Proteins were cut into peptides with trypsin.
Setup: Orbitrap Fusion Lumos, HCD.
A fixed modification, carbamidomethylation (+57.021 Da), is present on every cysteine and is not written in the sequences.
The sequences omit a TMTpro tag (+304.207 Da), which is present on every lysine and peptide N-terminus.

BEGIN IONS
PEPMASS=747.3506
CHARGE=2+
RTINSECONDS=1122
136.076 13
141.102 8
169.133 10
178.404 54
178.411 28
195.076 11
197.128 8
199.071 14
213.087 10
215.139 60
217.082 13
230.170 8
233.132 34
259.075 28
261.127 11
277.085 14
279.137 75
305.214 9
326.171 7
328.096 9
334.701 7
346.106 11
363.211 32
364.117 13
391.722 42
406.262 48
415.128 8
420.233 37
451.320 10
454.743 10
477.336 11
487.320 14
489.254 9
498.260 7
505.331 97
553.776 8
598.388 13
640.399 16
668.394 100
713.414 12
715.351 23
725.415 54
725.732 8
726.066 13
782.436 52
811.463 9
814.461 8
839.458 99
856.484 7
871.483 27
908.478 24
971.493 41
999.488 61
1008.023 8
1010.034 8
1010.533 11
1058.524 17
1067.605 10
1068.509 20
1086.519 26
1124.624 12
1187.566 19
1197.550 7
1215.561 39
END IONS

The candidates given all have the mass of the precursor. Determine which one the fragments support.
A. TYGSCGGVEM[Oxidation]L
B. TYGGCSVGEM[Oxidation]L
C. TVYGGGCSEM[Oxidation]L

Candidate C.

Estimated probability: 0.99
Ions assigned:
b3: 668.39
b6: 839.46
b2: 505.33
y2: 279.14
b7: 999.49
y2-CH4SO: 215.14
b4: 725.42
b5: 782.44
b1: 406.26
a7: 971.49
b9: 1215.56
internal-EM[Oxidation]-H2O: 259.08
b8: 1086.52
precursor-CH4SO++: 715.35
b8-H2O: 1068.51
a9: 1187.57
a8: 1058.52
a3: 640.40
internal-EM[Oxidation]: 277.09
internal-SE-H2O: 199.07
b2-H2O: 487.32
immonium Y: 136.08
internal-SE: 217.08
internal-SEM[Oxidation]: 364.12
y2-H2O: 261.13
internal-SEM[Oxidation]-H2O: 346.11
a2: 477.34
cleaved tag: 305.21
a6: 811.46
b9-H2O: 1197.55